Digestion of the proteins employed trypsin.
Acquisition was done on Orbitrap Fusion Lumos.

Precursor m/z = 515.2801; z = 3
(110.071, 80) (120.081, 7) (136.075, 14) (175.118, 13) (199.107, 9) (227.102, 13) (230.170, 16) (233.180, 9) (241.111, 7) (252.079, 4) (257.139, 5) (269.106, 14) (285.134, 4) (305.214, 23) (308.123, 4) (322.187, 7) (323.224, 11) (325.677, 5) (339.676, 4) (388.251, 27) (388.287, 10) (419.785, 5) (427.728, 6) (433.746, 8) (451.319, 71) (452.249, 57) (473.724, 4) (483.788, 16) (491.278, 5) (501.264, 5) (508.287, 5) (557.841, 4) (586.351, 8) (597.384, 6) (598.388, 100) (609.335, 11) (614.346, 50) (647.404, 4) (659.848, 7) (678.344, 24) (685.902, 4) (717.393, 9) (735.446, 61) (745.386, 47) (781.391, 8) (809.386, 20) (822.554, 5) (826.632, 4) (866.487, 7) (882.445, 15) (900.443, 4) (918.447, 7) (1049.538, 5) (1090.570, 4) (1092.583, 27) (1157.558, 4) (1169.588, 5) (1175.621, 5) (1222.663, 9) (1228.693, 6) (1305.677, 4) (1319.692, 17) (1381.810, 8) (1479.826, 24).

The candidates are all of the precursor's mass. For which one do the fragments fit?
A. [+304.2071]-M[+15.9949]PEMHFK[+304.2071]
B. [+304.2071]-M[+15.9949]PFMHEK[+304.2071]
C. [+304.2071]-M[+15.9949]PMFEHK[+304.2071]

Chosen: A ([+304.2071]-M[+15.9949]PEMHFK[+304.2071]).

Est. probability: 99%
Annotation: 598.39 -> y2; 110.07 -> imm. H; 451.32 -> y1; 735.45 -> y3; 452.25 -> b1; 614.35 -> b3-CH4SO; 745.39 -> b4-CH4SO; 1092.58 -> y6; 678.34 -> b3; 305.21 -> cleaved tag; 809.39 -> b4; 882.45 -> b5-CH4SO; 269.11 -> internal MH; 227.10 -> internal PE; 199.11 -> internal PE-CO; 433.75 -> y4^2; 781.39 -> a4; 241.11 -> internal MH-CO; 120.08 -> imm. F; 866.49 -> y4; 257.14 -> internal HF-CO; 473.72 -> b5^2; 285.13 -> internal HF